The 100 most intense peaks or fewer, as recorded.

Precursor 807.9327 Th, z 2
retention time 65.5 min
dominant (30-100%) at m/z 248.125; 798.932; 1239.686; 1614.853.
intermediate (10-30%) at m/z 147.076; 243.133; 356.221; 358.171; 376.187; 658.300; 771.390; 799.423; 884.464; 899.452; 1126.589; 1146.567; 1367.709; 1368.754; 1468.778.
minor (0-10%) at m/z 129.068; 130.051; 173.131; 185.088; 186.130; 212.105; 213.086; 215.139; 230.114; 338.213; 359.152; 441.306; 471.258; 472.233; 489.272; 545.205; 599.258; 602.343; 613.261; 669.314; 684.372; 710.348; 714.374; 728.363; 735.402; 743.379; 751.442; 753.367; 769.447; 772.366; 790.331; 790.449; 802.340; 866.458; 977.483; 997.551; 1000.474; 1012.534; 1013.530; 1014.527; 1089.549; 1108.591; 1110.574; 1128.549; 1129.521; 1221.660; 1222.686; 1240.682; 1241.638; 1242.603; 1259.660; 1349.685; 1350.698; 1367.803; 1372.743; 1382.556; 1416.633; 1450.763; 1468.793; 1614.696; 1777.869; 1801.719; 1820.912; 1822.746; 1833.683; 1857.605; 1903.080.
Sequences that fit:
  ELLIGKDDELLQTQ: secure
Monoisotopic mass: 1613.8512 Da; Precursor error: -0.2 ppm; Cleavages seen: 11 of 13; Measured neutral mass: 1613.851 Da; Peptide ends: one end was not made by the enzyme; Residues the ladder does not order: E1-L2, K6-D7
Assignments:
mz,ion
130.051,y1-NH3
147.076,y1
215.139,a2
230.114,y2-H2O
243.133,b2
248.125,y2
338.213,b3-H2O
356.221,b3
358.171,y3-H2O
359.152,y3-NH3
376.187,y3
471.258,y4-H2O
472.233,y4-NH3
489.272,y4
602.343,y5
684.372,b12 2+
714.374,y6-NH3
751.442,b7-H2O
769.447,b7
798.932,parent-H2O 2+
799.423,parent-NH3 2+
866.458,b8-H2O
884.464,b8
1089.549,y9
1108.591,b10-H2O
1126.589,b10
1128.549,y10-H2O
1129.521,y10-NH3
1146.567,y10
1221.660,b11-H2O
1239.686,b11
1240.682,b11 13C
1241.638,y11-H2O
1242.603,y11-NH3
1259.660,y11
1372.743,y12
1450.763,b13-H2O
1468.793,b13
1614.853,parent

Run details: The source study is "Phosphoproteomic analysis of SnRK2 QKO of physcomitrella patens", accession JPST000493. Sample conditions: organism: Physcomitrella patens. Peptides were produced with trypsin as the protease. For these measurements the instrument was TripleTOF 5600.